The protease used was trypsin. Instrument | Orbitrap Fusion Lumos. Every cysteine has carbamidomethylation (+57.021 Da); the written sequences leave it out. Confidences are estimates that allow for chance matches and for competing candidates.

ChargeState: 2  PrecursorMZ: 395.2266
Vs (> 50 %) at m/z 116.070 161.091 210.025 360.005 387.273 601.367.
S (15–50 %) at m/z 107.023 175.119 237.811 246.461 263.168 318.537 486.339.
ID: STDVIVR
Confidence in the match: high, 99%
Lower-ranked matches: none
PTMs: none
Formula: C33H60N10O12
Theoretical neutral mass: 788.4392 Da
Share of listed intensity explained: 43%
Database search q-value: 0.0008
Explained peaks: a2 (161.091), y5 (601.367), y3 (387.273), y4 (486.339), y1 (175.119)